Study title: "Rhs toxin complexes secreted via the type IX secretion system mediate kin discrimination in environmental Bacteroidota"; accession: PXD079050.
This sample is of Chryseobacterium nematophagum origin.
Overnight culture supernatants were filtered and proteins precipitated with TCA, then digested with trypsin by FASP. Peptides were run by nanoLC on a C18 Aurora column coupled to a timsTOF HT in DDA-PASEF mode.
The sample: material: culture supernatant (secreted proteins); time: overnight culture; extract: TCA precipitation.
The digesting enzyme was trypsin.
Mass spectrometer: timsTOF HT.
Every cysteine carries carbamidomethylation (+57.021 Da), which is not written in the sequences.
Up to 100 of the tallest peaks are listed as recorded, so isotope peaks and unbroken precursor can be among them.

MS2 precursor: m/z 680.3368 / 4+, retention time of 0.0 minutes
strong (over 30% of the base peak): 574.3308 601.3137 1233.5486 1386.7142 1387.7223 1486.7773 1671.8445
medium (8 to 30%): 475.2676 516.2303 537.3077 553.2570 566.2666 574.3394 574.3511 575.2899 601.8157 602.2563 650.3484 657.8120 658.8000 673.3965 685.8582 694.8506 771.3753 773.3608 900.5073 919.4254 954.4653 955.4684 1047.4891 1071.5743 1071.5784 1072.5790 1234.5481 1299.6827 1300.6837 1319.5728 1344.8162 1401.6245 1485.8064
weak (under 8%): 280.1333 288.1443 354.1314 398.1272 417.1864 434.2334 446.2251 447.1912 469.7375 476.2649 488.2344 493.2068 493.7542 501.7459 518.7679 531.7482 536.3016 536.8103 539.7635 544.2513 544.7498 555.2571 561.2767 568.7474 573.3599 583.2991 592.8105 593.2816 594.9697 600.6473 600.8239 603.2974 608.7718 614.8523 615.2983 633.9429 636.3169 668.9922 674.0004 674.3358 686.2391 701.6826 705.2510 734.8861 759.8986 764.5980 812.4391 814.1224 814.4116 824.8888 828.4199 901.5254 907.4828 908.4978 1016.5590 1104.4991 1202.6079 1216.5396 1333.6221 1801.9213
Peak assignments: 900.5073 [y8], 1071.5784 [y10 +GN], 536.3016 [y10²⁺], 600.8239 [y11²⁺ +E], 1299.6827 [y12 +V], 650.3484 [y12²⁺], 1386.7142 [y13 +S], 1485.8064 [y14 +V], 1671.8445 [y16 +GE], 600.6473 [y17³⁺ +Q], 602.2563 [b5], 919.4254 [b8 +GIF], 1047.4891 [b9 +Q], 1104.4991 [b10 +G], 1233.5486 [b11 +E], 734.8861 [y14-NH3²⁺], 447.1912 [b4-H2O], 544.2513 [b10-NH3²⁺], 1216.5396 [b11-NH3], 608.7718 [b11-NH3²⁺], 657.8120 [b12-H2O²⁺], 1401.6245 [b13-H2O], 544.7498 [b10-NH3²⁺ isotope], 1234.5481 [b11 isotope], 1300.6837 [y12 isotope], 1387.7223 [y13 isotope]
Match: YDSVHGIFQGEVSVEGNDLVVNGKR
ID confidence: 0.90
Alternative assignments: none
Modified residues: none; Elemental formula: C118H184N34O40; Monoisotopic mass: 2717.3409 Da; Intensity explained: 44%; Bonds covered: 10 of 24; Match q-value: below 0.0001; Protein: Glyceraldehyde-3-phosphate dehydrogenase (gap, A0A3M7L5I1); Residues: 48-72; Order not shown by the fragments: Y1-H5, G6-F8, G16-N17, D18-R25